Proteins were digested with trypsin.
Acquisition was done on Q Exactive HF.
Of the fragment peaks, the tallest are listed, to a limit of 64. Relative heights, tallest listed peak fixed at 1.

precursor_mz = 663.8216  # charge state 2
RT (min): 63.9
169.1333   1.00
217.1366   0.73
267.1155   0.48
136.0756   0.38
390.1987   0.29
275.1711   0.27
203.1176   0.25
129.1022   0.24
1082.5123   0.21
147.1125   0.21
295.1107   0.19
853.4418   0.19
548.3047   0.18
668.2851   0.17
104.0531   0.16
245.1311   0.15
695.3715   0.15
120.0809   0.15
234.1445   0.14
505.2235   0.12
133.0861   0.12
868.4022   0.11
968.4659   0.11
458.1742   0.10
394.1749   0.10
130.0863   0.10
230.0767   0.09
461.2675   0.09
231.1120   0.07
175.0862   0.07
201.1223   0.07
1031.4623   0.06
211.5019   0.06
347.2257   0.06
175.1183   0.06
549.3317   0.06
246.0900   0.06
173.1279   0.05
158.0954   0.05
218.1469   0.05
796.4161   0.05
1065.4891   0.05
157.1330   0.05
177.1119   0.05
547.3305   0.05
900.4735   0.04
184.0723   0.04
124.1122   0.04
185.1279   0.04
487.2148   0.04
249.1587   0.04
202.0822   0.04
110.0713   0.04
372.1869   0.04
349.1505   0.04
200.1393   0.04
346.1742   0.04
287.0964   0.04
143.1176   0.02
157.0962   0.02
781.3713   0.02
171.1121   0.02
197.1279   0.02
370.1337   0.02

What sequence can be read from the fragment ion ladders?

The neutral mass is 1325.629 Da for the 2+ precursor at m/z 663.8216.

y ladder, read from the C-terminal end, beginning with water plus a proton (19.018):
y1 147.1125: +128.0947 = K
y2 234.1445: +87.0320 = S
y3 347.2257: +113.0812 = L/I
y4 461.2675: +114.0418 = N
y5 548.3047: +87.0372 = S
y6 695.3715: +147.0668 = F
y7 796.4161: +101.0446 = T
y8 853.4418: +57.0257 = G
y9 968.4659: +115.0241 = D
y10 1082.5123: +114.0464 = N
Final y -> MH+: 244.12 = a gap (could be F + P, or L/I + M, in either order)

From these steps alone: {244.12}NDGTFSNLSK. I and L are not distinguished.

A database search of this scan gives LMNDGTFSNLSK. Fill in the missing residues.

Gap 244.12 -> LM (244.125)
The peptide's calculated mass is 1325.629 Da.

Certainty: 0.99
Peak assignments: immonium M = 104.05, immonium F = 120.08, y1-H2O = 129.10, y1-NH3 = 130.09, y1 = 147.11, a2 = 217.14, y2 = 234.14, b2 = 245.13, internal NDG = 287.10, y3 = 347.23, internal FSN = 349.15, y7-NH3++ = 390.20, y4 = 461.27, y5 = 548.30, y6 = 695.37, y7 = 796.42, y8 = 853.44, y9 = 968.47, y10-NH3 = 1065.49, y10 = 1082.51